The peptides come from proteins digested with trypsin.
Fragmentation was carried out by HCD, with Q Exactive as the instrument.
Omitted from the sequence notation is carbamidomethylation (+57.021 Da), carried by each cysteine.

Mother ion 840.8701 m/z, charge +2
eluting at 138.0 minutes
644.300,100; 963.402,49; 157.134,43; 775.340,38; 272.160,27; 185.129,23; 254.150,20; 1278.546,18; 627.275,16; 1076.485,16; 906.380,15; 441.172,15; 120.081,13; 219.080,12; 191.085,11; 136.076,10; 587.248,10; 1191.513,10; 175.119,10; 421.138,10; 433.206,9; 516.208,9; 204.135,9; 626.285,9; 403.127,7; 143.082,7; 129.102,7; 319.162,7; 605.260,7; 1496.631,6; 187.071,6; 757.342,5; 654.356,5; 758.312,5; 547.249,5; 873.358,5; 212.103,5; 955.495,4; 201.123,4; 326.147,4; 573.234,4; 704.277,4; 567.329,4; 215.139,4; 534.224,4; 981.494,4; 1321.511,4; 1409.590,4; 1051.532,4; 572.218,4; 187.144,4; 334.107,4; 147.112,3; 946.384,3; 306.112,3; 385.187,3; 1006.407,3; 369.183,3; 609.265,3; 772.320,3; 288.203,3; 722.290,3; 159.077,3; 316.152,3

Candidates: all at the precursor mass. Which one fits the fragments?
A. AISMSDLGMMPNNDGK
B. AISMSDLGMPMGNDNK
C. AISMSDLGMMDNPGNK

A fits best. Tally of matched b and y ions: 17 for A, 13 for B and 13 for C.

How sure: 0.99
Fragment matches:
ion	m/z
y6	644.300
y9	963.402
a2	157.134
y7	775.340
b3	272.160
b2	185.129
b3-H2O	254.150
y12	1278.546
y6-NH3	627.275
y10	1076.485
y8	906.380
internal PNND	441.172
internal SM	219.080
internal SM-CO	191.085
b6-H2O	587.248
y11	1191.513
internal SMSD	421.138
y4	433.206
y2	204.135
y6-H2O	626.285
y1-H2O	129.102
y3	319.162
b6	605.260
y14	1496.631
y7-NH3	758.312
y5	547.249
internal PN	212.103
internal IS	201.123
internal PNN	326.147
y13	1409.590
internal MSD	334.107
y1	147.112
y9-NH3	946.384
internal SMS	306.112
b4-H2O	385.187
internal SDL	316.152